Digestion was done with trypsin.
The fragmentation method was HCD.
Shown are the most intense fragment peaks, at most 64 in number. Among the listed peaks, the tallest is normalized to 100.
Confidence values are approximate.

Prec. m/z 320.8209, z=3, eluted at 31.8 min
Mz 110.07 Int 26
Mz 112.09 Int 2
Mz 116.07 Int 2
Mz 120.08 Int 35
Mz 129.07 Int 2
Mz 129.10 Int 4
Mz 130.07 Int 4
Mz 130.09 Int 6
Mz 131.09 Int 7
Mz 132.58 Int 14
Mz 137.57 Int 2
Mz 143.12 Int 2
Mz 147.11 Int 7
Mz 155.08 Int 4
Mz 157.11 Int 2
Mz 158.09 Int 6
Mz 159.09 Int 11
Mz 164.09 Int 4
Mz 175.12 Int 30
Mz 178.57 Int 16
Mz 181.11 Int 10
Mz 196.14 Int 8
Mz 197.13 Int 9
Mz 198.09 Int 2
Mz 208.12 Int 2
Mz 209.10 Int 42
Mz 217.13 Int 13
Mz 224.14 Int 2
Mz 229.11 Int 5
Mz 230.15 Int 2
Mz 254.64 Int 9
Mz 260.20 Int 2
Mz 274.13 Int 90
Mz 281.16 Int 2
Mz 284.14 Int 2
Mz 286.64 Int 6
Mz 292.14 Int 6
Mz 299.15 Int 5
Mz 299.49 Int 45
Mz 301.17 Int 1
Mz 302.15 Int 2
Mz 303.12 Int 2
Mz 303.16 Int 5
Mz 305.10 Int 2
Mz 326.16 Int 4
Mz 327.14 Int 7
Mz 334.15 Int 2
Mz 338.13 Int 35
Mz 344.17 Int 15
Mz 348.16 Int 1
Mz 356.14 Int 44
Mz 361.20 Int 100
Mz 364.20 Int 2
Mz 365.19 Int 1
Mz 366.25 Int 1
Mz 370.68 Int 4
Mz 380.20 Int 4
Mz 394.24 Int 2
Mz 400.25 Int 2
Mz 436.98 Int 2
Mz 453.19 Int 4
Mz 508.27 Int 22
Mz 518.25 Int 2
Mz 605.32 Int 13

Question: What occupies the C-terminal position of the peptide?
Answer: Arginine, i.e. R.

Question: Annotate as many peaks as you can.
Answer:
- immonium H, 110.07
- immonium R-NH3, 112.09
- immonium F, 120.08
- y1-H2O, 157.11
- y1-NH3, 158.09
- immonium W, 159.09
- y1, 175.12
- b3²⁺, 178.57
- a2, 181.11
- b2, 209.10
- y3²⁺, 254.64
- b3-CH4SO, 292.14
- precursor-CH4SO³⁺, 299.49
- y4²⁺, 303.16
- int(FW), 334.15
- b3-H2O, 338.13
- y2-NH3, 344.17
- b3, 356.14
- y2, 361.20
- b4, 453.19
- y3, 508.27
- y4, 605.32

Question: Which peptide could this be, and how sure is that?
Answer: HAM[Oxidation]PFWR
Certainty: 98%

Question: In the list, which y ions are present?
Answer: y1, y2, y3 and y4.

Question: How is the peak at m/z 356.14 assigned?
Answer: You are looking at b3 at m/z 356.14, which corresponds to the first 3 residues (HAM), charge 1+.

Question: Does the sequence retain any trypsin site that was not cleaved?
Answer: It has none.

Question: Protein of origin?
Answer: Protein phosphatase EYA1 (EYA1, Q99502), residues 567 to 573.